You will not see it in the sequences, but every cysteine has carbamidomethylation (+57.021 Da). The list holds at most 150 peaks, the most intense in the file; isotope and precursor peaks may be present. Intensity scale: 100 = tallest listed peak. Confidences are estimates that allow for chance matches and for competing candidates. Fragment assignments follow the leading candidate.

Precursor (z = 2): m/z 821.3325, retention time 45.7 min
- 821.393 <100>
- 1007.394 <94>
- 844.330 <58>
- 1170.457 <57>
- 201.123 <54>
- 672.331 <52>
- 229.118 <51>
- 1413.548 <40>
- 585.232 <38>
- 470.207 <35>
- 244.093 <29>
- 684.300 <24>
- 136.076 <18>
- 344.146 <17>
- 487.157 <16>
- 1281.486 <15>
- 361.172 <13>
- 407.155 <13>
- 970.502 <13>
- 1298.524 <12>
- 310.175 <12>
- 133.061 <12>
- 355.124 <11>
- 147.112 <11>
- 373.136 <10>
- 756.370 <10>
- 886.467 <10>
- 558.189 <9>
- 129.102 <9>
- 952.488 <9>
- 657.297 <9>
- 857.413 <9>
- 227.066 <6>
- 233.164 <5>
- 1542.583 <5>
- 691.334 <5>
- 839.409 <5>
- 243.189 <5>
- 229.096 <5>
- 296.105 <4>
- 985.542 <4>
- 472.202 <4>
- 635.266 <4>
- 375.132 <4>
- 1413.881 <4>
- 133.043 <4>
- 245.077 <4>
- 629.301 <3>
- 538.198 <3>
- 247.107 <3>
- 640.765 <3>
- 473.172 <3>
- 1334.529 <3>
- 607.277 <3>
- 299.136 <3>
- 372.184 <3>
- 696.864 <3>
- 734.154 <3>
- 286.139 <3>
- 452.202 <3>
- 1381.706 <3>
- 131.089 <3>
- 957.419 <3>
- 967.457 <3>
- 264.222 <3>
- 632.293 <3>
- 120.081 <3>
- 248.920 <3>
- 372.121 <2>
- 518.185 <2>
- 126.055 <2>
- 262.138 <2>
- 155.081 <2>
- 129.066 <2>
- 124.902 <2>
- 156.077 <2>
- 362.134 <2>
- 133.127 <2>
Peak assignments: 147.112 y(1); 310.175 y(2); 470.207 y(3); 585.232 y(4); 684.300 y(5); 844.330 y(6); 1007.394 y(7); 1170.457 y(8); 1298.524 y(9); 1413.548 y(10); 1542.583 y(11); 229.118 b(2); 344.146 b(3); 472.202 b(4); 635.266 b(5); 129.102 y(1)-18; 1281.486 y(9)-17; 201.123 a(2); 227.066 int(ED-18); 244.093 int(DQ); 245.077 int(ED); 355.124 int(EDQ-18); 373.136 int(EDQ); 375.132 int(CVD); 407.155 int(DQY); 538.198 int(YCVD); 133.043 immonium C(cam); 136.076 immonium Y
Proposed sequence: VEDQYYCVDCYK (firm, 99%)
Theoretical neutral mass: 1640.6487 Da
Precursor mass error: +1.1 ppm
Share of listed intensity explained: 63%
Bonds covered: 11 of 11
Protein: Four and a half LIM domains protein 1 (FHL1, Q13642)
Organism: Homo sapiens

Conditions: The sample was obtained from Homo sapiens. Conditions of this sample: strain: HCA2-hTert; material: primary fibroblasts; genotype: wild type; treatment: heavy SILAC labeling (13C6 Arg, 13C6 Lys); time: 4 days of labeling; medium: SILAC MEM with 15% dialyzed FBS; setting: confluent quiescent culture; fraction: 4. Fragmentation by HCD.